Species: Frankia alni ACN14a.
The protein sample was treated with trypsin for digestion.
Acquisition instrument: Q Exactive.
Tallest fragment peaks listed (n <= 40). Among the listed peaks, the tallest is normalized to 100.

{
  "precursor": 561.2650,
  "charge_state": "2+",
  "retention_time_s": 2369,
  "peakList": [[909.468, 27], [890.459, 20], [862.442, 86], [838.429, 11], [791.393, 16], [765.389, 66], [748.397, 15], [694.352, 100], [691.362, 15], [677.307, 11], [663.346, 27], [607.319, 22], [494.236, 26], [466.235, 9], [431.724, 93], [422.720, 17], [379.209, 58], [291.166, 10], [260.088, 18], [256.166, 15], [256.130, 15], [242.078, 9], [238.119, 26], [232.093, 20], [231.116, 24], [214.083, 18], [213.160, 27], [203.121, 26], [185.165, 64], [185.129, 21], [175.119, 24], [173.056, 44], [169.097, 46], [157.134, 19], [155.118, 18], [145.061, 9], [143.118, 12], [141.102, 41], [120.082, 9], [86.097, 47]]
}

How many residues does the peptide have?
11 residues long.

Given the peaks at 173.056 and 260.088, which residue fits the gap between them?
Delta = 87.032; match: serine (S) (residue mass 87.032).

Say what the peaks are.
175.119 = y1; 379.209 = y3; 494.236 = y4; 607.319 = y5; 694.352 = y6; 765.389 = y7; 862.442 = y8; 431.724 = y8 2+; 173.056 = b2; 260.088 = b3; 422.720 = y8-H2O 2+; 466.235 = y9-H2O 2+; 242.078 = b3-H2O; 145.061 = a2; 232.093 = a3; 141.102 = int. PA-CO; 169.097 = int. PA; 238.119 = int. SPA-H2O; 256.130 = int. SPA; 86.097 = imm L/I; 120.082 = imm F

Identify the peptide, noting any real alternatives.
DGSPASLDGFR [99%]

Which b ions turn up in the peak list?
b2 and b3.

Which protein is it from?
3-hydroxyacyl-CoA dehydrogenase type II (Short-chain type dehydrogenase/reductase) (FRAAL3518, Q0RJZ9), residues 99 to 109.